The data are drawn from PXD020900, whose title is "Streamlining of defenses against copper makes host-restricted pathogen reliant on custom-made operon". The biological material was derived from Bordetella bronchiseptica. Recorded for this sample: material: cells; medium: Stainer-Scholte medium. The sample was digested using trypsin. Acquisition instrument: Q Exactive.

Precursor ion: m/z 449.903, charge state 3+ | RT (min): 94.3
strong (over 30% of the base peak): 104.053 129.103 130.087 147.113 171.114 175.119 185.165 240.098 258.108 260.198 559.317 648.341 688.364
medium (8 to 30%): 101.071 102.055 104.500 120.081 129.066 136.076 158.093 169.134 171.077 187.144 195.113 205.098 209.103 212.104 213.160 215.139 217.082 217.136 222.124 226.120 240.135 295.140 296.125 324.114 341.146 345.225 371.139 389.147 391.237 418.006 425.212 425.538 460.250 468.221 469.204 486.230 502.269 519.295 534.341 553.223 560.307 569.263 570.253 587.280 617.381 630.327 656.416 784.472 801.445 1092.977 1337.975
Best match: NDKQTIEQMLK (0.99)
PTMs: none
Theoretical neutral mass: 1346.6864 Da
Matched intensity: 41%
Bond coverage: 7 of 10
Source protein: Elongation factor Ts (tsf, Q7WJ93)
Protein positions: 245-255
Protein's organism: Bordetella bronchiseptica
Fragment ions: y1+ at 147.11; y2+ at 260.20; y3+ at 391.24; y4+ at 519.30; y5+ at 648.34; b4+ at 486.23; b5+ at 587.28; y1-H2O+ at 129.10; y1-NH3+ at 130.09; y4-NH3+ at 502.27; y5-H2O+ at 630.33; b3-NH3+ at 341.15; b3-NH3++ at 171.08; b4-H2O+ at 468.22; b4-NH3+ at 469.20; b5-H2O+ at 569.26; b5-NH3+ at 570.25; EQM-H2O internal at 371.14; EQM internal at 389.15; immonium Q at 101.07; immonium E at 102.06; immonium M at 104.05
Another precursor seems to contribute: VLEVDVAR, charge 2, m/z 450.76; its peaks: y1+ at 175.12; b2+ at 213.16; y3+ at 345.23; y4+ at 460.25; y5+ at 559.32; y6+ at 688.36; y7+ at 801.45